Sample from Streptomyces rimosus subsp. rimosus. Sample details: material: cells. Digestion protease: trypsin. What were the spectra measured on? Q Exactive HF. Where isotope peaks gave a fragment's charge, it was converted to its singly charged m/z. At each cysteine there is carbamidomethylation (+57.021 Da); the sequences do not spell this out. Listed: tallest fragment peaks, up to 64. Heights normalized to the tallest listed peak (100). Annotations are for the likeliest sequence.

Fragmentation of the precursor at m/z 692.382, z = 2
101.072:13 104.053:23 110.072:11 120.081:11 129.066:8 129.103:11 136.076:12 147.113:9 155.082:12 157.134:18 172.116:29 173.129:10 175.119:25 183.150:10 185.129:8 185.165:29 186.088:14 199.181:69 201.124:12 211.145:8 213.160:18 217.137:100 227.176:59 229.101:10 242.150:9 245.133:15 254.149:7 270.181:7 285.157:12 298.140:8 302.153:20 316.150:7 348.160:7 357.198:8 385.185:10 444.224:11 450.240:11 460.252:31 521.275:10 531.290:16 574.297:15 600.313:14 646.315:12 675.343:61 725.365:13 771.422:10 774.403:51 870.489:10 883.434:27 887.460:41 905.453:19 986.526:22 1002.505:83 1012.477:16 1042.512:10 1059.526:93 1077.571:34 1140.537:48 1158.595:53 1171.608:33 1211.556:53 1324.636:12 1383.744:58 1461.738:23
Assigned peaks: 175.12 is y(1); 460.25 is y(4); 531.29 is y(5); 646.32 is y(6); 887.46 is y(8); 986.53 is y(9); 1171.61 is y(11); 213.16 is b(2); 270.18 is b(3); 185.17 is a(2); 101.07 is imm(Q)
Peptide: LVGQVLQDAGVER
Confidence in the match: almost certain, 99%
PTMs: none | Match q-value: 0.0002 | Source protein: 3-oxoacyl-[acyl-carrier-protein] synthase 3 (fabH1, A0ABY3YY91) | Taxon: Streptomyces rimosus